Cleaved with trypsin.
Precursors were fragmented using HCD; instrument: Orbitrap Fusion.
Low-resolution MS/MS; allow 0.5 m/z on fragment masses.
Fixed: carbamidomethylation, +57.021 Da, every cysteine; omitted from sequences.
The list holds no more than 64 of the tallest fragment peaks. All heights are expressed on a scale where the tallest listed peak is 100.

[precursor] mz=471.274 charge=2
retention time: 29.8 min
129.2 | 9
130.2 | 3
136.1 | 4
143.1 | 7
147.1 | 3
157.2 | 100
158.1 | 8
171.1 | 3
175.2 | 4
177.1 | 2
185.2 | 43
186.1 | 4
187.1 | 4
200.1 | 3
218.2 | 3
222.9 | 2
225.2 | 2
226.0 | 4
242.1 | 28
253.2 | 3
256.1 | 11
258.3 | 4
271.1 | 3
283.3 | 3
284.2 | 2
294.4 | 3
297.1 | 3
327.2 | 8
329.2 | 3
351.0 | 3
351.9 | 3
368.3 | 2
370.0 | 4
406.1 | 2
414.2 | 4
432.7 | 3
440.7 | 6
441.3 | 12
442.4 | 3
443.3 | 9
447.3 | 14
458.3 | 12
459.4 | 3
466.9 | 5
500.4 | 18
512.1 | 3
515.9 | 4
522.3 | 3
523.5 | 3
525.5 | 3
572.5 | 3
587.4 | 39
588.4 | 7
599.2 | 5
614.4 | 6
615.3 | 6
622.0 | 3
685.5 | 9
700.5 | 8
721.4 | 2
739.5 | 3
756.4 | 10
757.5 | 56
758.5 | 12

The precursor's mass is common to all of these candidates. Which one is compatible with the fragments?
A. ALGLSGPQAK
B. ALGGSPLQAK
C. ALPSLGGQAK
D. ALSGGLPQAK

Option: A; peptide: ALGLSGPQAK. The b and y ion matches total 12 for A, 8 for B, 4 for C and 6 for D.

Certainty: 99%
Peak annotations: 129.2 y1-H2O | 147.1 y1 | 157.2 a2 | 185.2 b2 | 218.2 y2 | 242.1 b3 | 443.3 y4 | 500.4 y5 | 587.4 y6 | 588.4 y6 M+1 | 700.5 y7 | 739.5 y8-H2O | 757.5 y8 | 758.5 y8 M+1